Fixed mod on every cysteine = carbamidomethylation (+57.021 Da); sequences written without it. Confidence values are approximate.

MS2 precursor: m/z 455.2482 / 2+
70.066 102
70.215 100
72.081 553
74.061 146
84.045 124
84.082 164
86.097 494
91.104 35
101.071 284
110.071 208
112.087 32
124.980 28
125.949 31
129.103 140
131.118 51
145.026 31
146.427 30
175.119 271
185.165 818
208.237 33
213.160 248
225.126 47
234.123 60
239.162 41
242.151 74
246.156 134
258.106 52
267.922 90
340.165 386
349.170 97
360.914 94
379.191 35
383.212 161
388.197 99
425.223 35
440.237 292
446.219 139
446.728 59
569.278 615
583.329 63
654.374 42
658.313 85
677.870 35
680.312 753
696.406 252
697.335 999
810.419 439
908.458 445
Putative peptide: VLQEGHAR
ID confidence: 99%
Also possible: nothing close
Share of listed intensity explained: 74% | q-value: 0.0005 | Observed mass: 908.482 Da
Peak labels:
m/z 175.119: y1+
m/z 246.156: y2+
m/z 383.212: y3+
m/z 440.237: y4+
m/z 569.278: y5+
m/z 697.335: y6+
m/z 349.170: y6++
m/z 810.419: y7+
m/z 213.160: b2+
m/z 680.312: y6-NH3+
m/z 340.165: y6-H2O++
m/z 185.165: a2+
m/z 242.151: int(LQ)
m/z 258.106: int(QE)
m/z 72.081: V immonium
m/z 84.045: E-H2O immonium
m/z 86.097: L/I immonium
m/z 101.071: Q immonium
m/z 110.071: H immonium
m/z 112.087: R-NH3 immonium

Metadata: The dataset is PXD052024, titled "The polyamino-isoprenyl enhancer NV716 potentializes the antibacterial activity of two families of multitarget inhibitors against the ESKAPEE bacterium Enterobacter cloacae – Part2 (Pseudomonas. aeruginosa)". The sample is from Pseudomonas aeruginosa BWHPSA046. Conditions of this sample: strain: PAO1; material: total cell lysate; extract: streptavidin enrichment of desthiobiotin-clicked proteins. The proteins were cleaved with trypsin. The instrument used was Q Exactive Plus. Charge deconvolution was applied to those fragments whose charge was readable.